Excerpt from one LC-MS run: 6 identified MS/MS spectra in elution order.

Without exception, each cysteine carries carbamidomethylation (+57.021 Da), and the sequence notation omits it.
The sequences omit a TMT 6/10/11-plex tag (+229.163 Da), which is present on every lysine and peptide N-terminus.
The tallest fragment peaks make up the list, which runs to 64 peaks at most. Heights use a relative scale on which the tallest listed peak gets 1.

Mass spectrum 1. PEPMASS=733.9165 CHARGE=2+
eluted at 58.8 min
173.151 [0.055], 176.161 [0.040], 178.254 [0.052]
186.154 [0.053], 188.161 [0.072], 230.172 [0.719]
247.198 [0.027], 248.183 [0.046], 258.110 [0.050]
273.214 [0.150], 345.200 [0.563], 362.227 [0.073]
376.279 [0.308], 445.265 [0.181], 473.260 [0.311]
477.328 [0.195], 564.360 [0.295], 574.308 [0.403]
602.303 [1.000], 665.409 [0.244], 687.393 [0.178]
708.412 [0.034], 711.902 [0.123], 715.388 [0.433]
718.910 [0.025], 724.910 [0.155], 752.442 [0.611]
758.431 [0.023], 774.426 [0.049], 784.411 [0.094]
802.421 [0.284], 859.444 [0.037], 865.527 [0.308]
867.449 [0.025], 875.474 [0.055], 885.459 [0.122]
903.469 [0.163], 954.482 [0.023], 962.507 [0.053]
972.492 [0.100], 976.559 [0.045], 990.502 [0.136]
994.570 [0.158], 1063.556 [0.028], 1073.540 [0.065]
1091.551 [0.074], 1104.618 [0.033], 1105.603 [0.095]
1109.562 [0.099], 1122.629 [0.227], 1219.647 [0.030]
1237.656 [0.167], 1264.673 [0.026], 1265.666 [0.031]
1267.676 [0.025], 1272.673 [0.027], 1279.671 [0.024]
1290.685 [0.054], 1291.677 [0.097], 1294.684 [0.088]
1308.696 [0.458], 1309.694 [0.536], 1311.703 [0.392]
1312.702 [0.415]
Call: DQEISTSTK
Probability: 0.99
Chemical formula: C56[13C]8H109N13[15N]2O23; Bond coverage: 8 of 8
Assignments: intact tag = 230.17 | QE internal = 258.11 | b1 = 345.20 | y1 = 376.28 | a2 = 445.27 | b2 = 473.26 | y2 = 477.33 | y3 = 564.36 | a3 = 574.31 | b3 = 602.30 | y4 = 665.41 | a4 = 687.39 | b4 = 715.39 | parent-H2O++ = 724.91 | y5 = 752.44 | a5 = 774.43 | b5-H2O = 784.41 | b5 = 802.42 | y6 = 865.53 | a6 = 875.47 | b6-H2O = 885.46 | b6 = 903.47 | a7 = 962.51 | b7-H2O = 972.49 | y7-H2O = 976.56 | b7 = 990.50 | y7 = 994.57 | a8 = 1063.56 | b8-H2O = 1073.54 | b8 = 1091.55 | y8-H2O = 1104.62 | y8-NH3 = 1105.60 | y8 = 1122.63

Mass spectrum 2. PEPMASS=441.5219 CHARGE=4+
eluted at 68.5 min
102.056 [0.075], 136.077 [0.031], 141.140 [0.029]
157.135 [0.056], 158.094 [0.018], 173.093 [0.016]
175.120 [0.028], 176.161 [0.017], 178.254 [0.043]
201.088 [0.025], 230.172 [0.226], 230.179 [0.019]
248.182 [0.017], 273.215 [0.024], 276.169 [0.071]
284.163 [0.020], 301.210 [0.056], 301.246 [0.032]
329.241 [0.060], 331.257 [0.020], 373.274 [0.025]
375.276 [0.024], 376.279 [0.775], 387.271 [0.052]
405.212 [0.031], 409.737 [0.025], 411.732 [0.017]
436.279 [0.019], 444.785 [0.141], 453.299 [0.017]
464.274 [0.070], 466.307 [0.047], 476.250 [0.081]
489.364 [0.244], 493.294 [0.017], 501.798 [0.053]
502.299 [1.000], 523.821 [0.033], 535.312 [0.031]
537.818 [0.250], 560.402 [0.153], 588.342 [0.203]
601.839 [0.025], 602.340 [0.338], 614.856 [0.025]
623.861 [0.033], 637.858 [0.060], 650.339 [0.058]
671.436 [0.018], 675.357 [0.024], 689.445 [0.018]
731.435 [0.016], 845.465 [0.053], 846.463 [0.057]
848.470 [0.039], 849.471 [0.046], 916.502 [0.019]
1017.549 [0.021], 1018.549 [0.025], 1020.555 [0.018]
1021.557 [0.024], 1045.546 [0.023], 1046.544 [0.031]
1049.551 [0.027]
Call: VSKDDAEAIK
Probability: 0.99
Chemical formula: C69[13C]12H138N15[15N]3O24; Bond coverage: 8 of 9
Assignments: Imm-E = 102.06 | AE-CO internal = 173.09 | AE internal = 201.09 | intact tag = 230.17 | a1 = 301.25 | b1 = 329.24 | y1 = 376.28 | b3++ = 387.27 | b4++ = 444.79 | y2 = 489.36 | b5-H2O++ = 493.29 | b5++ = 502.30 | b6++ = 537.82 | y3 = 560.40 | b7++ = 602.34 | b8++ = 637.86 | y4-H2O = 671.44 | SKDD internal = 675.36 | y4 = 689.45

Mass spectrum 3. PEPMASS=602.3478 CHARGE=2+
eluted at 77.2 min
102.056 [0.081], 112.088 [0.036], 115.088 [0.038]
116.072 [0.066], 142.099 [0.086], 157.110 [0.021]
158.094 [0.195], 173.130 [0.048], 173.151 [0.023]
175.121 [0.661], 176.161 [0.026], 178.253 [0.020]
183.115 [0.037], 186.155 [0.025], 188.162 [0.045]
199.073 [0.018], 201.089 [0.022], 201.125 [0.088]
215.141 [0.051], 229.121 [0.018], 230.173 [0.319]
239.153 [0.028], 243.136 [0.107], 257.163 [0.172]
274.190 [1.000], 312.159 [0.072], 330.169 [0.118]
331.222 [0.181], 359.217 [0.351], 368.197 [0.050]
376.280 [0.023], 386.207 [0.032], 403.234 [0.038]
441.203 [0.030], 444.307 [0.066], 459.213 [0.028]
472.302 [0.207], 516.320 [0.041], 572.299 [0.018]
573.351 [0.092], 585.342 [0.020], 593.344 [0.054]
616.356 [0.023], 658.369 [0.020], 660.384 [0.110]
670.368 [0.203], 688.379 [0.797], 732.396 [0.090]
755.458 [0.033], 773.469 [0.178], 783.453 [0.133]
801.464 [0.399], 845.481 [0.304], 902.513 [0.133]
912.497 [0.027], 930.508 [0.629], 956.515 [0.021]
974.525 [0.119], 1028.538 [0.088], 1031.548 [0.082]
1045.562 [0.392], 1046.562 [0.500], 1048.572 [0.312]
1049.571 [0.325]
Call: ELESLEVR
Probability: 0.99
Chemical formula: C49[13C]4H91N12[15N]O18; Bond coverage: 6 of 7
Assignments: Imm-E = 102.06 | Imm-R-NH3 = 112.09 | y1-H2O = 157.11 | y1-NH3 = 158.09 | SL-CO internal = 173.13 | y1 = 175.12 | SL-H2O internal = 183.12 | SL internal = 201.13 | LE-CO internal = 215.14 | EV internal = 229.12 | intact tag = 230.17 | LE internal = 243.14 | y2-NH3 = 257.16 | y2 = 274.19 | LES-H2O internal = 312.16 | LES internal = 330.17 | a1 = 331.22 | b1 = 359.22 | y3-NH3 = 386.21 | y3 = 403.23 | a2 = 444.31 | ESLE internal = 459.21 | b2 = 472.30 | y4 = 516.32 | a3 = 573.35 | y5-H2O = 585.34 | parent-H2O++ = 593.34 | a4 = 660.38 | b4-H2O = 670.37 | b4 = 688.38 | y6 = 732.40 | a5 = 773.47 | b5-H2O = 783.45 | b5 = 801.46 | y7 = 845.48 | a6 = 902.51 | b6-H2O = 912.50 | b6 = 930.51

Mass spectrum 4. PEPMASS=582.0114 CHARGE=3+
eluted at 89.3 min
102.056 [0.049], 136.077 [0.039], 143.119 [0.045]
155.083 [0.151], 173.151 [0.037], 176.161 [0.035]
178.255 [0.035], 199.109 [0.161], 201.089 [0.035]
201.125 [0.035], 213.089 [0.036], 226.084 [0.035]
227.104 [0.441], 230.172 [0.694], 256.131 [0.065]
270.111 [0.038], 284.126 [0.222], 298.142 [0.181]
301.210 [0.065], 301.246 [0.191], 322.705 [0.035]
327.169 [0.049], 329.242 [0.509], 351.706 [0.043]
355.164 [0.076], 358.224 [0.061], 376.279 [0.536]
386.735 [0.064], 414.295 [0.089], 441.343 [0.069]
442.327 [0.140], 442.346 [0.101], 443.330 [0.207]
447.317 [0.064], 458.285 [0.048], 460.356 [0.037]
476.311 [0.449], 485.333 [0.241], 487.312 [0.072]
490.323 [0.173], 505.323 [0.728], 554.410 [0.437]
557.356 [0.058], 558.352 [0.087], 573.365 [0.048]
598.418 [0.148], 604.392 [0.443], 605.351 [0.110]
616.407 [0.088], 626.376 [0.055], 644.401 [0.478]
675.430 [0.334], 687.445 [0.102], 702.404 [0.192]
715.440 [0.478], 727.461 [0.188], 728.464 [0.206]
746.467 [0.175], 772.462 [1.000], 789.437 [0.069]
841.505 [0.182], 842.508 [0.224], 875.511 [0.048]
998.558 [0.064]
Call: VFPAAGPEAAVEK
Probability: 0.99
Chemical formula: C75[13C]8H132N16[15N]2O22; Bond coverage: 12 of 12
Assignments: Imm-E = 102.06 | GP internal = 155.08 | PE-CO internal = 199.11 | EA internal = 201.09 | PE internal = 227.10 | intact tag = 230.17 | GPE internal = 284.13 | PEA internal = 298.14 | a1 = 301.25 | b1 = 329.24 | AGPE internal = 355.16 | y1 = 376.28 | b2 = 476.31 | y2-H2O = 487.31 | y2 = 505.32 | b3 = 573.37 | y3 = 604.39 | a4 = 616.41 | b4 = 644.40 | y4 = 675.43 | a5 = 687.45 | b5 = 715.44 | y5 = 746.47 | b6 = 772.46 | y6 = 875.51 | b8 = 998.56
Further peaks fit a co-eluting peptide: ALALENISPDNK [z=3] - b2 = 414.30 | b3 = 485.33 | y2 = 490.32 | b4 = 598.42 | y3 = 605.35 | y4 = 702.40 | b5 = 727.46 | y5 = 789.44 | b6 = 841.51

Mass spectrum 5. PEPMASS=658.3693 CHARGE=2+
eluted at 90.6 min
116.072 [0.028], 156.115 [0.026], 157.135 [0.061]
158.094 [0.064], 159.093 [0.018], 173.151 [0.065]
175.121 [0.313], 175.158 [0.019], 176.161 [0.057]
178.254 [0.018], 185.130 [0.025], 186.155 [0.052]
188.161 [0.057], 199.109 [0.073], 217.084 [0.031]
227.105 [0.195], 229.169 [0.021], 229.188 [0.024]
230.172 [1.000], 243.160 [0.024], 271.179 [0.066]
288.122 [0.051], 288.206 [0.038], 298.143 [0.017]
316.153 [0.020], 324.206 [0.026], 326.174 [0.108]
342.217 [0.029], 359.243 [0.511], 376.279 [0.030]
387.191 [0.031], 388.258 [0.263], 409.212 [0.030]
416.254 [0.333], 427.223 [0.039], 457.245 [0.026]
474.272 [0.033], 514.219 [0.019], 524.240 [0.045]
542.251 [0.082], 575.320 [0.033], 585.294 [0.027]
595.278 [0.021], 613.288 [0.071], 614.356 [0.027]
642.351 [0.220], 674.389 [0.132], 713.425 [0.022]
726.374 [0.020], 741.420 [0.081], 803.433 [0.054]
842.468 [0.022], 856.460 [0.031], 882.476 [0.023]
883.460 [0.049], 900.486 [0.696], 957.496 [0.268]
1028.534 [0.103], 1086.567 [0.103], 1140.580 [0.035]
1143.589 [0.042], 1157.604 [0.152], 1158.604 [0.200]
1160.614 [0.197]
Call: WPEVTDAIR
Probability: 0.99
Chemical formula: C57[13C]4H95N14[15N]O17; Bond coverage: 8 of 8
Assignments: AI-CO internal = 157.14 | y1-NH3 = 158.09 | Imm-W = 159.09 | y1 = 175.12 | AI internal = 185.13 | PE-CO internal = 199.11 | TD internal = 217.08 | PE internal = 227.11 | intact tag = 230.17 | y2-NH3 = 271.18 | TDA internal = 288.12 | y2 = 288.21 | VTD-H2O internal = 298.14 | VTD internal = 316.15 | PEV internal = 326.17 | y3-NH3 = 342.22 | y3 = 359.24 | VTDA internal = 387.19 | a1 = 388.26 | b1 = 416.25 | PEVT internal = 427.22 | y4-NH3 = 457.25 | y4 = 474.27 | PEVTD internal = 542.25 | y5 = 575.32 | PEVTDA internal = 613.29 | a3 = 614.36 | b3 = 642.35 | y6 = 674.39 | a4 = 713.43 | b4 = 741.42 | y7 = 803.43 | b5 = 842.47 | y8-H2O = 882.48 | y8-NH3 = 883.46 | y8 = 900.49 | b6 = 957.50 | b7 = 1028.53

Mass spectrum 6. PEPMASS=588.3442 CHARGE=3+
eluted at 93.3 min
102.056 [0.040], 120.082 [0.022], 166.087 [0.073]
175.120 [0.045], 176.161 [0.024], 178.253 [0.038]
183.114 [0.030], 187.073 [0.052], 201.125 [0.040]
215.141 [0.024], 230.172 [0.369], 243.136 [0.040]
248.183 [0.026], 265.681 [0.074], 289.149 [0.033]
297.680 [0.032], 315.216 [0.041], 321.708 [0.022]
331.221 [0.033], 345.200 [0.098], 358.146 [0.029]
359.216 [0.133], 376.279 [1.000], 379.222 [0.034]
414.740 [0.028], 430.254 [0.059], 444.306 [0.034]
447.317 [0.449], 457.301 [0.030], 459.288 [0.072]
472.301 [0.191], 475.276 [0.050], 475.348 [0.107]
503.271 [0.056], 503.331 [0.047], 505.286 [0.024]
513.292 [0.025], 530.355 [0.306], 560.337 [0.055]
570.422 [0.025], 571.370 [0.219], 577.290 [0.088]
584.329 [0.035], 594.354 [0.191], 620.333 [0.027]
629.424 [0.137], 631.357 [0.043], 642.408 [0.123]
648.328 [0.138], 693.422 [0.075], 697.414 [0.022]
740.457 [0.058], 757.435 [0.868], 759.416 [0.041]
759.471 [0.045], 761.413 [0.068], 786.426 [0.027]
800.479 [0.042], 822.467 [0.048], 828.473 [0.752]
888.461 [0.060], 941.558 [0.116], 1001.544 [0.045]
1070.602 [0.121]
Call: EIVADAIEVM(ox)AK
Probability: 0.99
Chemical formula: C72[13C]8H137N15[15N]2O24S; Bond coverage: 11 of 11
Assignments: Imm-E = 102.06 | AD internal = 187.07 | IE-CO internal = 215.14 | intact tag = 230.17 | IE internal = 243.14 | y3-CH4SO++ = 265.68 | y3++ = 297.68 | a1 = 331.22 | b1 = 359.22 | y1 = 376.28 | a2 = 444.31 | y2 = 447.32 | b2 = 472.30 | y3-CH4SO = 530.36 | b3 = 571.37 | y3 = 594.35 | y4-CH4SO = 629.42 | b4 = 642.41 | y4 = 693.42 | b5 = 757.44 | a6 = 800.48 | y5 = 822.47 | b6 = 828.47 | b7 = 941.56 | b8 = 1070.60

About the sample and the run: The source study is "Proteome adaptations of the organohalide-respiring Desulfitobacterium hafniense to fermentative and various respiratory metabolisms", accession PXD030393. Taxonomy: Desulfitobacterium hafniense DCB-2. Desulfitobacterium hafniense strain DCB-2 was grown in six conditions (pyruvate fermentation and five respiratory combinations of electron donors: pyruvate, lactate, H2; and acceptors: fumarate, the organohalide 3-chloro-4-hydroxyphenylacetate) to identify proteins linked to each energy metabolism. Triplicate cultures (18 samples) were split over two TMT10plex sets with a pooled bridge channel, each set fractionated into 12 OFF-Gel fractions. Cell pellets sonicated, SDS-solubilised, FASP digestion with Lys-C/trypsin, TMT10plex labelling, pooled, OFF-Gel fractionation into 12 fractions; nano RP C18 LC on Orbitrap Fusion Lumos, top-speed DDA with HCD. Recorded for this sample: strain: DCB-2; material: cells; extract: OFF-Gel peptide fraction; fraction: 01. Enzyme: trypsin. The peptide ions were fragmented by HCD; the mass spectrometer was Orbitrap Fusion Lumos.